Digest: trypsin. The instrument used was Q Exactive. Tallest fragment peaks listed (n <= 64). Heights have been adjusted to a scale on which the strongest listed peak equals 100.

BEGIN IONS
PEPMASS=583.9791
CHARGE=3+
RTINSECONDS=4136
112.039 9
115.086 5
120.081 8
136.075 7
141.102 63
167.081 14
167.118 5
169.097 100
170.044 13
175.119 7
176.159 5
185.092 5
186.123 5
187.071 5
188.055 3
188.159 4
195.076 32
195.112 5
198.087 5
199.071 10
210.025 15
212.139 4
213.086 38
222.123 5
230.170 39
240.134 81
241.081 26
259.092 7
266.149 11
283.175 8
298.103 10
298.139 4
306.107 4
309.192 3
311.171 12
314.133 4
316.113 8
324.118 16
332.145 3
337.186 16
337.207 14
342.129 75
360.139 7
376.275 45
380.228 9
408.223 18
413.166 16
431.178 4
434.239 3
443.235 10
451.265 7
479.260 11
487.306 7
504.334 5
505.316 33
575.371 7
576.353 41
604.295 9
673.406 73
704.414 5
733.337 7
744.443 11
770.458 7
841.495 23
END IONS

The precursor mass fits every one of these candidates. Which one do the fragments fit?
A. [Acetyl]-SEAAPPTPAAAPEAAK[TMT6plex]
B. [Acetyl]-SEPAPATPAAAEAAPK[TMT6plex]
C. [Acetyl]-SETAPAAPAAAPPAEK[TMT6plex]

Final answer: C, [Acetyl]-SETAPAAPAAAPPAEK[TMT6plex]. Matched ions (b and y): 3 for A, 3 for B and 10 for C.

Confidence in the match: 99%
Assignments: 240.134 int(APA), 342.129 b_3-H2O, 673.406 y_4, 376.275 y_1, 576.353 y_3, 230.170 whole tag, 505.316 y_2, 241.081 b_2-H2O, 841.495 y_6, 408.223 int(PAAPA), 413.166 b_4-H2O, 337.186 int(PAAP), 337.207 y_4++, 311.171 int(APAA), 479.260 int(PAAPAA), 266.149 int(APP), 770.458 y_5, 259.092 b_2, 360.139 b_3, 487.306 y_2-H2O, 298.139 int(PAE), 431.178 b_4, 332.145 a_3